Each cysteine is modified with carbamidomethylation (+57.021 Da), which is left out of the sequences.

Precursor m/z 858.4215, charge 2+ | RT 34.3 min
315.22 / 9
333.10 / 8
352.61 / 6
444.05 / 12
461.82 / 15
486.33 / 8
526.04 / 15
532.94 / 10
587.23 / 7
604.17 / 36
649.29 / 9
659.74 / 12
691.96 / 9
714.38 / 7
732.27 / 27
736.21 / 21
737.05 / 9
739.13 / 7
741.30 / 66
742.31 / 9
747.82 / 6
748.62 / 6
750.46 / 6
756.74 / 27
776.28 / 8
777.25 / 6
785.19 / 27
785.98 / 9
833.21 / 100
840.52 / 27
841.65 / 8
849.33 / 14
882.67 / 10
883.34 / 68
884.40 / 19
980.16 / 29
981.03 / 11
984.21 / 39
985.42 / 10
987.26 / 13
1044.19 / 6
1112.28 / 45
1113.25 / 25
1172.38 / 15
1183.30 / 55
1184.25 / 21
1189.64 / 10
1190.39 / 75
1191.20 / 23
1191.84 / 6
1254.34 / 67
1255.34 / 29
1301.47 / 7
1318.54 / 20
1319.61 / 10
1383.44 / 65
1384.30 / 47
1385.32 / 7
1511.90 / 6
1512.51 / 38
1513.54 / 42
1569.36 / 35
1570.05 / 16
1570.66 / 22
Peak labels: 333.10 = y3, 461.82 = y4, 532.94 = y5, 604.17 = y6, 833.21 = y8, 980.16 = y9, 1190.39 = y11, 1318.54 = y12, 659.74 = y12^2, 741.30 = y13^2, 526.04 = b4, 736.21 = b6, 883.34 = b7, 984.21 = b8, 1112.28 = b9, 1183.30 = b10, 1254.34 = b11, 1383.44 = b12, 1512.51 = b13, 756.74 = b13^2, 1569.36 = b14, 785.19 = b14^2, 444.05 = y4-H2O, 1172.38 = y11-H2O, 1301.47 = y12-NH3, 732.27 = y7 or y13-H2O^2, 849.33 = p-H2O^2, 737.05 = b6+i, 884.40 = b7+i, 981.03 = y9+i, 1113.25 = b9+i, 1184.25 = b10+i, 1191.20 = y11+i, 1255.34 = b11+i, 1319.61 = y12+i, 1384.30 = b12+i, 1513.54 = b13+i
Peptide: SFYKPLFTQAAEEGQ (high)
PTMs: none; Elemental formula: C79H114N18O25; Theoretical neutral mass: 1714.8203 Da; Mass error: +4.8 ppm; Protein match: 3'-5' exoribonuclease (C8U37_10135, A0A2T5IQV4); Position in protein: 308-322; Organism: Trichococcus patagoniensis; Observed mass: 1714.828 Da; Stretches of unproven order: S1-F2, P5-L6

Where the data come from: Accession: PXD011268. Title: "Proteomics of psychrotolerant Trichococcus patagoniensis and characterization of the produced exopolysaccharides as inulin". Organism(s): Trichococcus patagoniensis. Sample conditions: strain: DSM 18806T; material: cells; treatment: growth at 30 °C; extract: French press lysate, in-gel tryptic digest; fraction: gel slice c. Digestion of the proteins employed trypsin. Mass spectrometer: LTQ Orbitrap. Fragmentation method: CID. Fragment tolerance: 0.5 m/z.